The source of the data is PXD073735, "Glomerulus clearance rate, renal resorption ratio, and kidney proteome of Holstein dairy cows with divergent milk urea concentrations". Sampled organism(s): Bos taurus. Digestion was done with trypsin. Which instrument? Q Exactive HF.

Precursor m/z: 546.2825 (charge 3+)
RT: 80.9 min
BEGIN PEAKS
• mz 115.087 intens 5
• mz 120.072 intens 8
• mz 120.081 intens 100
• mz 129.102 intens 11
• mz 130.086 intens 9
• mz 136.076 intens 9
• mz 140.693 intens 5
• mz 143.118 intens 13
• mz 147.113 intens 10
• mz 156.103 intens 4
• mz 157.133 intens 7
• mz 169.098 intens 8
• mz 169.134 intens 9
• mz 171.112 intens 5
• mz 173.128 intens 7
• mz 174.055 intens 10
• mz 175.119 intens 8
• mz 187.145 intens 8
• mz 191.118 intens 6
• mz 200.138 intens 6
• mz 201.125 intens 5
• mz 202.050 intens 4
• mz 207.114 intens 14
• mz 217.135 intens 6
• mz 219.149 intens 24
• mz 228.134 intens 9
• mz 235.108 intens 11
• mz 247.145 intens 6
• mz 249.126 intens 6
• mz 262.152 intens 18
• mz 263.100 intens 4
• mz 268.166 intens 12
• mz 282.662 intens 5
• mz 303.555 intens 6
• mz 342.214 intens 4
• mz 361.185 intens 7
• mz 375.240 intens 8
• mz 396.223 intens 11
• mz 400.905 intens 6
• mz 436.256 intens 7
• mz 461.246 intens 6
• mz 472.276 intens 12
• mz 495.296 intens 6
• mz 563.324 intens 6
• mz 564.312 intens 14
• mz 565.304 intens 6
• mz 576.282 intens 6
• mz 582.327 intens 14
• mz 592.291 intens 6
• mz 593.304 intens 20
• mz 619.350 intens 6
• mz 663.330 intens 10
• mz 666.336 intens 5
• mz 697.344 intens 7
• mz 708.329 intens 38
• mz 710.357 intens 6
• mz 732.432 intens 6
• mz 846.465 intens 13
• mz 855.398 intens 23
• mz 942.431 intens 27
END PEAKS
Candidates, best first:
1. VPAVQSLSFDW(+31.99)ISR, probability 0.90
Molecular formula: C74H113N19O23
Monoisotopic mass: 1635.8257 Da
Precursor error: -0.0 ppm
Cleavages seen: 10 of 13
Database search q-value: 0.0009
Order taken from the database: V1-A3, V4-Q5
Annotated peaks: [(120.081, "imm(F)"), (708.329, "y5+"), (942.431, "y7+"), (855.398, "y6+"), (593.304, "y4+"), (262.152, "y2+"), (582.327, "b6+"), (207.114, "int SF-CO"), (564.312, "b6-H2O+"), (143.118, "int AV-CO"), (268.166, "b3+"), (235.108, "int SF"), (396.223, "int PAVQ"), (169.134, "a2+"), (228.134, "int VQ"), (375.240, "y3+"), (175.119, "y1+"), (169.098, "int PA"), (173.128, "int SL-CO"), (495.296, "b5+"), (200.138, "int VQ-CO"), (576.282, "y4-NH3+"), (565.304, "b6-NH3+"), (171.112, "int AV"), (201.125, "int SL")]